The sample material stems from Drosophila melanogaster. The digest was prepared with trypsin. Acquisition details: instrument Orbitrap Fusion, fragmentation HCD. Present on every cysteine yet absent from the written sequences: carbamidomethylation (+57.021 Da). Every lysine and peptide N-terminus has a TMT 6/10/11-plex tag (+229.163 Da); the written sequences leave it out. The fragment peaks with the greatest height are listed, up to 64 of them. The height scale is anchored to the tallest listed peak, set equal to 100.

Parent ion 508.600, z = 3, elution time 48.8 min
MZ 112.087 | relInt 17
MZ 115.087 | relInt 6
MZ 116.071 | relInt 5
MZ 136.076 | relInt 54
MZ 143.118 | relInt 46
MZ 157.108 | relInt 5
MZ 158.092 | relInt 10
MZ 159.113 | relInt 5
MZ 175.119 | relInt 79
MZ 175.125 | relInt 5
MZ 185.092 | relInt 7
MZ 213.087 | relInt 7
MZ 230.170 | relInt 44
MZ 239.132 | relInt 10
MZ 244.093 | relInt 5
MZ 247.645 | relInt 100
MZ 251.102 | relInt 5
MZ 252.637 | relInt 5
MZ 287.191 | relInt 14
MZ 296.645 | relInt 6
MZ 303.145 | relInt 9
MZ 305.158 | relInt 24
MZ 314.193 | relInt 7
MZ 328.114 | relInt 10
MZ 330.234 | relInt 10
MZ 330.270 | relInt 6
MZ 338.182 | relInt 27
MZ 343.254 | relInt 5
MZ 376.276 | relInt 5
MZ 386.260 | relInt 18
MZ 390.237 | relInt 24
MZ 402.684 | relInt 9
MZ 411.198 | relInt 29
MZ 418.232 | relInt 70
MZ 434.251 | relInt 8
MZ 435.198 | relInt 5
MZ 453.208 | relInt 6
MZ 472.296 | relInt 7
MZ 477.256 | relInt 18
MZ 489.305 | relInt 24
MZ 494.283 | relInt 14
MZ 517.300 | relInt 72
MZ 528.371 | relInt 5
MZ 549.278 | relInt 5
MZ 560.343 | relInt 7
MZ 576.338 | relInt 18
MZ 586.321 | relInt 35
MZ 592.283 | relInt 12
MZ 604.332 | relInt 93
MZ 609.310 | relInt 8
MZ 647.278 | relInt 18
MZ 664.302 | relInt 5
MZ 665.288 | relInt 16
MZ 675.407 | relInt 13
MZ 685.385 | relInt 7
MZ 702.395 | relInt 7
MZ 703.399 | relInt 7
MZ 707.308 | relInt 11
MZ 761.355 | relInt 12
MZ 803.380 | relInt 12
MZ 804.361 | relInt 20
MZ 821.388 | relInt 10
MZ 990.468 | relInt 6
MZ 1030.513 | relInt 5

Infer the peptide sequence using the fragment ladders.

The 3+ precursor at m/z 508.600 corresponds to a neutral mass of 1522.778 Da.

y ions in order from the C-terminus, measured from water plus a proton (19.018):
y1 175.119: +156.101 = R
y3 494.283: +319.164 = maybe R + Y; order not shown
y4 609.310: +115.027 = D
y6 821.388: +212.078 = maybe D + P; order not shown
Mass difference, last y ion to MH+: 702.40 = unidentified residues

The b series goes from the N-terminus, and its starting value is a proton (1.007):
b1 287.191: +286.184 = G with the terminal +229.16
b2 418.232: +131.041 = M
b3 517.300: +99.068 = V
b4 604.332: +87.032 = S
b5 703.399: +99.067 = V
b(n) 1030.513: +327.114 = unidentified residues
MH+ less water exceeds the last b ion by 475.26, corresponding to unidentified residues

Together the steps give GMVSV<212.078>D<319.164>R, with each open stretch written as its mass.

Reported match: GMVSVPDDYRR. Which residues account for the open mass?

Gap 212.078 -> PD (212.080)
Gap 319.164 -> YR (319.164)
Whole peptide: calculated 1522.777 Da, measured 1522.778.

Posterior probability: 0.99
Annotation:
imm R-NH3 112.087
imm Y 136.076
y1-H2O 157.108
y1-NH3 158.092
y1 175.119
internal-PD-CO 185.092
internal-PD 213.087
cleaved tag 230.170
y3-NH3 2+ 239.132
y3 2+ 247.645
b1 287.191
y4-NH3 2+ 296.645
y4 2+ 305.158
y2-NH3 314.193
internal-PDD 328.114
a2 390.237
y6-NH3 2+ 402.684
y6 2+ 411.198
b2 418.232
internal-DYR 435.198
y3-NH3 477.256
a3 489.305
y3 494.283
b3 517.300
a4 576.338
b4-H2O 586.321
y4-NH3 592.283
b4 604.332
y4 609.310
internal-PDDYR 647.278
a5 675.407
b5-H2O 685.385
b5 703.399
y5-NH3 707.308
y6-H2O 803.380
y6-NH3 804.361
y6 821.388
y8-NH3 990.468
b8 1030.513